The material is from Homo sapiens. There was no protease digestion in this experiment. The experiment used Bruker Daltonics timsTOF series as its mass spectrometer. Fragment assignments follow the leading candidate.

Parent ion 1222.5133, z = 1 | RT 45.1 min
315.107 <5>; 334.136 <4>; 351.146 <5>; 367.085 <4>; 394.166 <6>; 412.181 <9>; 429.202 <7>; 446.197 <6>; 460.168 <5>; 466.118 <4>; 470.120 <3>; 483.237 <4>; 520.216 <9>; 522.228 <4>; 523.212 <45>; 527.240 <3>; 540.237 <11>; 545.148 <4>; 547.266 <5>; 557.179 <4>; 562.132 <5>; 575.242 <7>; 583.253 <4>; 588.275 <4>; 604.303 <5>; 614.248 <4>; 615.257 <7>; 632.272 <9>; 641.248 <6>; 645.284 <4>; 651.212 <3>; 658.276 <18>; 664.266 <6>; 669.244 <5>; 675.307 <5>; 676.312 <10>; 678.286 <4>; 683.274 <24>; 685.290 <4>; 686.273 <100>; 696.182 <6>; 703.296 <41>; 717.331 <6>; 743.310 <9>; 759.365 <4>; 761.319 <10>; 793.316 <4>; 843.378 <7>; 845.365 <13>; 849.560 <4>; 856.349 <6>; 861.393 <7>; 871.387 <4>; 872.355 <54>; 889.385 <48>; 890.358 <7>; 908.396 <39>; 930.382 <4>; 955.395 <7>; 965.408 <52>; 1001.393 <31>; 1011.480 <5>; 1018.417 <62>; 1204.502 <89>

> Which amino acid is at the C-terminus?
Tryptophan, written W.

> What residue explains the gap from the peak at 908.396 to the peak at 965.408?
gap=57.012; residue=glycine (G); residue mass=57.021

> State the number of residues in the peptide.
Its length is 9 residues.

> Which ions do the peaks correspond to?
y2 at 334.136; b4-H2O at 394.166; b4 at 412.181; internal GPQY at 446.197; y3 at 520.216; b5-H2O at 522.228; b5-NH3 at 523.212; b5 at 540.237; a6 at 675.307; y4 at 683.274; b6-H2O at 685.290; b6-NH3 at 686.273; b6 at 703.296; y5-H2O at 793.316; a7 at 861.393; b7-NH3 at 872.355; b7 at 889.385; y6-H2O at 890.358; y6 at 908.396; y7 at 965.408; b8-NH3 at 1001.393; b8 at 1018.417; precursor-H2O at 1204.502

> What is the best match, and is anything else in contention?
QEGPQYWEW
Confidence: very high

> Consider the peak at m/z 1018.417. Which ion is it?
m/z: 1018.417 | Ion: b8 | Description: the first 8 residues (QEGPQYWE), charge 1+